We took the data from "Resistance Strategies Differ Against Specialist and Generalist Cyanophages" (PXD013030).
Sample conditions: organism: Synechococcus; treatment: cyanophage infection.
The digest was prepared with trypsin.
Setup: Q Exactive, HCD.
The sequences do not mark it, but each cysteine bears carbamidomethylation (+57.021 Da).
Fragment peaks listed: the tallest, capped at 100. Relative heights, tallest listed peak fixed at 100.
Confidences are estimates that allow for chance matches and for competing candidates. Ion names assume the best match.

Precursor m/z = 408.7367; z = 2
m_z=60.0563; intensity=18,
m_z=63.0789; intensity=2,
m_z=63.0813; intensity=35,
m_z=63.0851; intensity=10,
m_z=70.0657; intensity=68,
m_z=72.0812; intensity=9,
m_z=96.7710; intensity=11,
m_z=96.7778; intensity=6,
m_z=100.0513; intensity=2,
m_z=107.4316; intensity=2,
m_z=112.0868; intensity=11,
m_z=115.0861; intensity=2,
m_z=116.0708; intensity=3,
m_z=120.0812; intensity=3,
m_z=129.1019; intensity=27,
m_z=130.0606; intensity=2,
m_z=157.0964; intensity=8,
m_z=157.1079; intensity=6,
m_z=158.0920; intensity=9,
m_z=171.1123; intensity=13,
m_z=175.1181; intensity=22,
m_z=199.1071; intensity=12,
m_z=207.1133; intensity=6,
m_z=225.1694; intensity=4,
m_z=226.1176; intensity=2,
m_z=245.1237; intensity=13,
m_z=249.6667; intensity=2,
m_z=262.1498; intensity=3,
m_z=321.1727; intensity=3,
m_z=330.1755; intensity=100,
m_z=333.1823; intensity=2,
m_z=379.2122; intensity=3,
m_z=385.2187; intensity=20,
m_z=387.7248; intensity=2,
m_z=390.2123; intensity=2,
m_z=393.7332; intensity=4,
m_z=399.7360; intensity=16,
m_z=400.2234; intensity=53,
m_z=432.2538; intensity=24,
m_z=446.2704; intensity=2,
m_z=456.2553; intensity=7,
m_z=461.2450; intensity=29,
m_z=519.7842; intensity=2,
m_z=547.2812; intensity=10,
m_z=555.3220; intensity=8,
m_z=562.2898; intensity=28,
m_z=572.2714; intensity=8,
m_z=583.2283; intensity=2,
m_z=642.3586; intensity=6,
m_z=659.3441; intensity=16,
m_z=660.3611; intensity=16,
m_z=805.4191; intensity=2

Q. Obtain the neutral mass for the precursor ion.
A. 815.459 Da, the result of (m/z minus 1.00728) times 2.

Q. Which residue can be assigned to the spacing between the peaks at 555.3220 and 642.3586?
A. The interval measures 87.0366 and matches serine (S), residue mass 87.0320.

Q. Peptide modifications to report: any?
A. None.

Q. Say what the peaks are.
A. {"72.08": "imm V", "112.09": "imm R-17", "157.11": "y1-18", "158.09": "y1-17", "175.12": "y1", "245.12": "y2-17", "262.15": "y2", "385.22": "b3", "399.74": "precursor-18^2", "400.22": "precursor-17^2", "432.25": "y4", "456.26": "b4", "547.28": "y5", "555.32": "b5", "642.36": "b6", "660.36": "y6"}

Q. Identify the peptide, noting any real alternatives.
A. RLDAVSR
Reliability: 99%
Lower-ranked matches: -

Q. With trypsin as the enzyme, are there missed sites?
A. The number of missed sites is 1: after R1.

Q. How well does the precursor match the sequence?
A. With a calculated m/z of 408.7380, the error comes to -3.1 ppm.

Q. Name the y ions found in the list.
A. y1, y2, y4, y5 and y6.